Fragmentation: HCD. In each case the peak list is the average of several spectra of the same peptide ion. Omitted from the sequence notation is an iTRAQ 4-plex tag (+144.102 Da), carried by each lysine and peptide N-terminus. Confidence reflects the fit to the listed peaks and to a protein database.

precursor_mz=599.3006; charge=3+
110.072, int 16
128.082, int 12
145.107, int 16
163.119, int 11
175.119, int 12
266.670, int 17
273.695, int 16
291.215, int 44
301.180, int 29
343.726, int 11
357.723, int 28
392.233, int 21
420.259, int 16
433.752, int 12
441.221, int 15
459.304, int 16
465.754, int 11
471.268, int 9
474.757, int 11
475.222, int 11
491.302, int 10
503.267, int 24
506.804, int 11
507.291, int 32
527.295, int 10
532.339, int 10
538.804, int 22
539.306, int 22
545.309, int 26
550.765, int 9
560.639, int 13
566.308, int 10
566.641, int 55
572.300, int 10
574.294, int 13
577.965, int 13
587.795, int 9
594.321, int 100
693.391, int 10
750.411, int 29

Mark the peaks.
y1 (291.215) | y2 (420.259) | y3 (507.291) | y4 (594.321) | y5 (693.391) | y6 (750.411) | b2 (532.339) | b2^2 (266.670) | b3-H3PO4^2 (301.180) | b4-H3PO4^2 (357.723) | b5-H2O^2 (441.221) | b6-H3PO4^2 (474.757) | b7-H3PO4^2 (503.267) | precursor-H3PO4^3 (566.641) | precursor-CH4SO^3 (577.965) | whole tag (145.107)

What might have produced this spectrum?
* KDS[Phospho]LSM[Oxidation]GVSSEK, 95%